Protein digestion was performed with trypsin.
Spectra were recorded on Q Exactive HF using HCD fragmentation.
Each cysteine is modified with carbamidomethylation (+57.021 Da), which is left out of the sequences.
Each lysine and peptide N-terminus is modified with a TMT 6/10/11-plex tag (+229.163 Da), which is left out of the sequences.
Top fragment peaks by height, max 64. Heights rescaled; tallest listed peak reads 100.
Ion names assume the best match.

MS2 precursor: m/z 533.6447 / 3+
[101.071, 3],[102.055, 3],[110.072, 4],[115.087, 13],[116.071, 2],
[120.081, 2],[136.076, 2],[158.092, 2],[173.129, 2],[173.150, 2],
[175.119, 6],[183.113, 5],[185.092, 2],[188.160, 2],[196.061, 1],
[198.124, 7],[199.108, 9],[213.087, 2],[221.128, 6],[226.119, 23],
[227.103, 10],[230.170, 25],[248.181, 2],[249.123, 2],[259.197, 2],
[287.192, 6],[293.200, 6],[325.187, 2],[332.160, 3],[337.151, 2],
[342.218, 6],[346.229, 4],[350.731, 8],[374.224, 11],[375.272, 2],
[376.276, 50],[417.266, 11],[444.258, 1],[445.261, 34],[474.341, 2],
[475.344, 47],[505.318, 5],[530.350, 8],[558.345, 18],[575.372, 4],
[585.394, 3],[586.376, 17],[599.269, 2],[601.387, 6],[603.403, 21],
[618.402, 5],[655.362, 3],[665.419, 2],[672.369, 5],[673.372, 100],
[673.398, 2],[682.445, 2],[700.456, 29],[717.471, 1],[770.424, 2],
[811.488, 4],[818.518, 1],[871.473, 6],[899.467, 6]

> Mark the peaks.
[(376.28, "y1 +K"), (475.34, "y2 +V"), (603.40, "y3 +Q"), (700.46, "y4 +P"), (350.73, "y4(2+)"), (287.19, "b1 +G"), (374.22, "b2 +S"), (445.26, "b3 +A"), (558.35, "b4 +L"), (673.37, "b5 +D"), (770.42, "b6 +P"), (899.47, "b7 +E"), (585.39, "y3-H2O"), (586.38, "y3-NH3"), (682.45, "y4-H2O"), (342.22, "y4-NH3(2+)"), (811.49, "y5-H2O"), (655.36, "b5-H2O"), (259.20, "a1"), (346.23, "a2"), (417.27, "a3"), (530.35, "a4"), (871.47, "a7"), (185.09, "internal DP-CO"), (198.12, "internal PQ-CO"), (199.11, "internal PE-CO"), (213.09, "internal DP"), (226.12, "internal PQ"), (227.10, "internal PE"), (325.19, "internal PQV"), (101.07, "imm Q"), (102.06, "imm E"), (230.17, "intact tag")]

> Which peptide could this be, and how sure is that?
- GSALDPEPQVK | 0.99

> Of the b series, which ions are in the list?
b1, b2, b3, b4, b5, b6 and b7.